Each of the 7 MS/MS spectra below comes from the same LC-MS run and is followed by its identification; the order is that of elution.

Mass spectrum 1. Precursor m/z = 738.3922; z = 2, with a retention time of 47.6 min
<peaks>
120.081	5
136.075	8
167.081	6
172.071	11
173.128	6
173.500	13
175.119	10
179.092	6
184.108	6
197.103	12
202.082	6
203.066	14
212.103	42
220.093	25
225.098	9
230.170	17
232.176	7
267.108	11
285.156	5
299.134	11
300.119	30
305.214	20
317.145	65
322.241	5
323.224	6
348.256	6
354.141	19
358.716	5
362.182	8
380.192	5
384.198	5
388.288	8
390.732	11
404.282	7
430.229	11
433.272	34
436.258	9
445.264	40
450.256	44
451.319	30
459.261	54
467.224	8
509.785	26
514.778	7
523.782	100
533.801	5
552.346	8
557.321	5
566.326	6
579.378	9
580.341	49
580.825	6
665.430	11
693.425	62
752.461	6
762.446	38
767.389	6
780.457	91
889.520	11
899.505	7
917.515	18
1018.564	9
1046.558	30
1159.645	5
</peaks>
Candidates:
1) [TMTpro]-QFISHELPNS: 99%
Measured neutral mass: 1474.770 Da
Ion assignments:
120.08  imm. F
184.11  int(PN-CO)
197.10  int(SH-CO)
202.08  y(2)-H2O
203.07  y(2)-NH3
212.10  int(PN)
220.09  y(2)
225.10  int(SH)
267.11  int(HE)
299.13  y(3)-H2O
300.12  y(3)-NH3
305.21  tag ion
317.15  y(3)
354.14  int(SHE)
362.18  int(HEL-H2O)
380.19  int(HEL)
430.23  y(4)
433.27  b(1)
450.26  b(5)-H2O++
459.26  b(5)++
467.22  int(ISHE)
514.78  b(6)-H2O++
523.78  b(6)++
552.35  a(2)
580.34  b(2)
665.43  a(3)
693.43  b(3)
752.46  a(4)
762.45  b(4)-H2O
780.46  b(4)
889.52  a(5)
899.51  b(5)-H2O
917.52  b(5)
1018.56  a(6)
1046.56  b(6)
1159.65  b(7)

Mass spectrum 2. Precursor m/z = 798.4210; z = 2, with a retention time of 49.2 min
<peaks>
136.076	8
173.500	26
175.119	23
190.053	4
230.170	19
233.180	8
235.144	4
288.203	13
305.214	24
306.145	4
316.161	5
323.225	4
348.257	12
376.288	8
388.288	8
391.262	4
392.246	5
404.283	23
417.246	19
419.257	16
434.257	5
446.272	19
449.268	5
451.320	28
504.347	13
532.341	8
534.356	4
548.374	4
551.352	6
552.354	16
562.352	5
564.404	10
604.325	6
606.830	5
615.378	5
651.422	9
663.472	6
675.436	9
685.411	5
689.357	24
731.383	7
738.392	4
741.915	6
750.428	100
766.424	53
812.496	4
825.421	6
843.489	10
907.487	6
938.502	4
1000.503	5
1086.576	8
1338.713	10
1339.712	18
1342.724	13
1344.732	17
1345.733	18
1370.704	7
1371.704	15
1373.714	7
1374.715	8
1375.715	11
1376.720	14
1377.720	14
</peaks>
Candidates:
1) [TMTpro]-NIM[Oxidation]LDQDITGR: 90%
Measured neutral mass: 1594.827 Da
Ion assignments:
175.12  y(1)
305.21  tag ion
316.16  y(3)-NH3
391.26  a(1)
419.26  b(1)
446.27  y(4)
504.35  a(2)
532.34  b(2)
615.38  b(3)-CH4SO
689.36  y(6)
766.42  precursor-CH4SO++
843.49  b(5)-CH4SO
907.49  b(5)
1000.50  y(9)-CH4SO
1086.58  b(7)-CH4SO

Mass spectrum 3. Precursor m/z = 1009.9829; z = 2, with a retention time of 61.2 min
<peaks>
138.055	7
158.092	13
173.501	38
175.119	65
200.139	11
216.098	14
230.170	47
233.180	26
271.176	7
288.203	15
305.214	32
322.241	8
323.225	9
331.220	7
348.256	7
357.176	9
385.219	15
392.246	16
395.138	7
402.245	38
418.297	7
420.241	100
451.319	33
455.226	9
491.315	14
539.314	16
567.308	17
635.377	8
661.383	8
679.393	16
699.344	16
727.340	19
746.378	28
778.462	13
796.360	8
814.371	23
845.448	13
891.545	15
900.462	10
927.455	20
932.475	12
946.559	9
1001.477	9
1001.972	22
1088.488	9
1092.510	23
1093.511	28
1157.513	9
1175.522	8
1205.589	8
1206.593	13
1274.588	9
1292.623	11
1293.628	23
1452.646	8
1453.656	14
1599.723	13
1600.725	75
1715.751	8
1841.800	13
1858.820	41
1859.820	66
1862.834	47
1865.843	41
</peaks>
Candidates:
1) [TMTpro]-DFC[Carbamidomethyl]SLC[Carbamidomethyl]SVSQENLR: 99%
Measured neutral mass: 2017.951 Da
Ion assignments:
158.09  y(1)-NH3
175.12  y(1)
216.10  int(SQ)
271.18  y(2)-NH3
288.20  y(2)
305.21  tag ion
357.18  int(ENL)
385.22  y(3)-NH3
392.25  a(1)
395.14  int(FC[Carbamidomethyl]S)
402.25  y(3)
420.24  b(1)
539.31  a(2)
567.31  b(2)
699.34  a(3)
727.34  b(3)
746.38  y(6)
796.36  b(4)-H2O
814.37  b(4)
845.45  y(7)
927.46  b(5)
932.48  y(8)
1001.48  precursor-NH3++
1092.51  y(9)
1093.51  y(9) M+1
1205.59  y(10)
1292.62  y(11)
1452.65  y(12)
1599.72  y(13)

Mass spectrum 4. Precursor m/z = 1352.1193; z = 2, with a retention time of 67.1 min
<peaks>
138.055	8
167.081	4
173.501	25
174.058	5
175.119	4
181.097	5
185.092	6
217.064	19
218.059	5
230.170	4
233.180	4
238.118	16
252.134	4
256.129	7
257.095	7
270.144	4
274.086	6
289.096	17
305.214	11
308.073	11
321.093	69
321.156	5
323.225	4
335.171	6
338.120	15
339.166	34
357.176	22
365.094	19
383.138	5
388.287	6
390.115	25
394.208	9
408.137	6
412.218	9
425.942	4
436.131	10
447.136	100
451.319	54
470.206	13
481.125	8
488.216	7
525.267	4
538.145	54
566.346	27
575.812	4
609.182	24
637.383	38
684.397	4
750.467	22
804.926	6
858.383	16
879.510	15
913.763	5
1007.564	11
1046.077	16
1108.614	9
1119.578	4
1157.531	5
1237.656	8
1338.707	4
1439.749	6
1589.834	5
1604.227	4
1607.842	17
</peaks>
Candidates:
1) [Acetyl]-MM[Oxidation]C[Carbamidomethyl]GAPSATMPATTETQEIADK[TMTpro]: 85%
2) [Acetyl]-M[Oxidation]MC[Carbamidomethyl]GAPSATMPATTETQEIADK[TMTpro]: 10%
The fragments leave the site open.
Measured neutral mass: 2702.224 Da
Ion assignments, assuming the first:
167.08  int(PS-H2O)
174.06  b(1)
185.09  int(PS)
218.06  int(C[Carbamidomethyl]G)
238.12  int(APS-H2O)
252.13  int(PAT-H2O)
256.13  int(APS)
257.10  b(2)-CH4SO
270.14  int(PAT)
289.10  int(C[Carbamidomethyl]GA)
305.21  tag ion
308.07  int(M[Oxidation]C[Carbamidomethyl])
321.09  b(2)
357.18  int(PSAT)
365.09  int(M[Oxidation]C[Carbamidomethyl]G)
436.13  int(M[Oxidation]C[Carbamidomethyl]GA)
451.32  y(1)
481.13  b(3)
488.22  int(PSATM)
538.15  b(4)
566.35  y(2)
609.18  b(5)
637.38  y(3)
750.47  y(4)
879.51  y(5)
1007.56  y(6)
1108.61  y(7)
1237.66  y(8)
1338.71  y(9)
1439.75  y(10)
1589.83  y(12)-H2O
1607.84  y(12)

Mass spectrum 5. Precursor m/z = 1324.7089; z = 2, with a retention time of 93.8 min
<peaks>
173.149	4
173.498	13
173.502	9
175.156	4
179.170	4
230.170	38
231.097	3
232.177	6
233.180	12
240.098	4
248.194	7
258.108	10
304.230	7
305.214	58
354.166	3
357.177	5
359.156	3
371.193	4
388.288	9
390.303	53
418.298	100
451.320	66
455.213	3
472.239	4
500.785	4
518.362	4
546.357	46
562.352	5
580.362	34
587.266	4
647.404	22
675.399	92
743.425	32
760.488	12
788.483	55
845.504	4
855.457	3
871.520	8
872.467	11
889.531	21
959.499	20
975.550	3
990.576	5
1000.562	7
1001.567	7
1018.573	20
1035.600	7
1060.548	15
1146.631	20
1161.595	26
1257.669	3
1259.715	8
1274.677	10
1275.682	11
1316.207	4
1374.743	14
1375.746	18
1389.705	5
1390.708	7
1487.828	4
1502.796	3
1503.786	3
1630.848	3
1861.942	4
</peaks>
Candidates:
1) [TMTpro]-IQEITEQLDITTSEYEK[TMTpro]: 99%
Measured neutral mass: 2647.403 Da
Ion assignments:
231.10  int(TE)
240.10  int(QE-H2O)
258.11  int(QE)
305.21  tag ion
357.18  int(QLD)
359.16  int(TEQ)
371.19  int(QEI)
390.30  a(1)
418.30  b(1)
451.32  y(1)
472.24  int(QEIT)
518.36  a(2)
546.36  b(2)
562.35  y(2)-H2O
580.36  y(2)
647.40  a(3)
675.40  b(3)
743.43  y(3)
760.49  a(4)
788.48  b(4)
871.52  b(5)-H2O
872.47  y(4)
889.53  b(5)
959.50  y(5)
990.58  a(6)
1000.56  b(6)-H2O
1001.57  b(6)-H2O M+1
1018.57  b(6)
1060.55  y(6)
1146.63  b(7)
1161.60  y(7)
1259.72  b(8)
1274.68  y(8)
1275.68  y(8) M+1
1316.21  precursor-NH3++
1374.74  b(9)
1375.75  b(9) M+1
1389.71  y(9)
1390.71  y(9) M+1
1487.83  b(10)
1502.80  y(10)
1503.79  y(10) M+1
1630.85  y(11)

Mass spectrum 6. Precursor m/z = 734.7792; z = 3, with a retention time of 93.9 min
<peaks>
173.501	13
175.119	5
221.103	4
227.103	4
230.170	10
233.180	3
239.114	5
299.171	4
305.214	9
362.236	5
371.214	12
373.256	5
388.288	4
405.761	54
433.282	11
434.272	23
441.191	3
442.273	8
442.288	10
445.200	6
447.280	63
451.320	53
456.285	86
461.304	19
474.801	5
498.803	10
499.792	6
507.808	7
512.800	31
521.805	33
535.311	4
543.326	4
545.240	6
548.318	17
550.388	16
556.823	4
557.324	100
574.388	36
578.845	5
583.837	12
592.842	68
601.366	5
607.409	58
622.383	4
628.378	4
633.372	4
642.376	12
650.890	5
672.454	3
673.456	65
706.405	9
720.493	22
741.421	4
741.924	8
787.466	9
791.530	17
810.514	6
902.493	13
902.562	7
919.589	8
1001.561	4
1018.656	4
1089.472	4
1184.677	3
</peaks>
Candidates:
1) [TMTpro]-GVIVHTMAAVQALGVK[TMTpro]: 99%
Measured neutral mass: 2201.316 Da
Ion assignments:
221.10  int(HT-H2O)
239.11  int(HT)
299.17  int(AVQ)
305.21  tag ion
362.24  b(1)
405.76  b(5)++
441.19  int(HTMA)
447.28  b(6)-H2O++
451.32  y(1)
456.29  b(6)++
461.30  b(2)
512.80  b(7)-H2O++
521.81  b(7)++
548.32  b(8)-H2O++
550.39  y(2)
557.32  b(8)++
574.39  b(3)
583.84  b(9)-H2O++
592.84  b(9)++
607.41  y(3)
633.37  b(10)-H2O++
642.38  b(10)++
673.46  b(4)
706.41  b(11)++
720.49  y(4)
741.92  b(12)++
791.53  y(5)
810.51  b(5)
902.56  y(6)-NH3
919.59  y(6)
1018.66  y(7)
1184.68  b(9)

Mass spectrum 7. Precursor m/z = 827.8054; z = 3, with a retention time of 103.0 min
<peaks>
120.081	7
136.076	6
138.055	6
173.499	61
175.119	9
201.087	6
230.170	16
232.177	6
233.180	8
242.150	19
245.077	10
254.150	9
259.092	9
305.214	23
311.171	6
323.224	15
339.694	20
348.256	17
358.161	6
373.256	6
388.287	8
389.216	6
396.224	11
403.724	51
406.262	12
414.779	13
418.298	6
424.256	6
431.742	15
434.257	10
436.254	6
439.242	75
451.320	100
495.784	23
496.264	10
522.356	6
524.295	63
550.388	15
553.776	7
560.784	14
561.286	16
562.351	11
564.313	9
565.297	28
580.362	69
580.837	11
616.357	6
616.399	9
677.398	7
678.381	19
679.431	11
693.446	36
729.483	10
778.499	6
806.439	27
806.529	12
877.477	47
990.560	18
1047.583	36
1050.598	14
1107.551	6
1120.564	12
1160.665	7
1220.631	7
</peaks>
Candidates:
1) [TMTpro]-EMLQALGLASIDELIEK[TMTpro]: 99%
Measured neutral mass: 2480.394 Da
Ion assignments:
242.15  int(ALG)
305.21  tag ion
358.16  int(IDE)
406.26  a(1)
434.26  b(1)
451.32  y(1)
562.35  y(2)-H2O
565.30  b(2)
580.36  y(2)
678.38  b(3)
693.45  y(3)
806.44  b(4)
806.53  y(4)
877.48  b(5)
990.56  b(6)
1047.58  b(7)
1050.60  y(6)
1160.67  b(8)

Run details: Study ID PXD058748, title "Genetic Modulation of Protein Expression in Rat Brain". Sample from Rattus norvegicus. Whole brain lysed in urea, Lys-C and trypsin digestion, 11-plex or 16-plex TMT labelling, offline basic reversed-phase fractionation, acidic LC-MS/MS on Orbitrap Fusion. Sample conditions: material: whole brain. Enzyme: trypsin. Mass spectrometer: Orbitrap Fusion. Fragmentation method: HCD.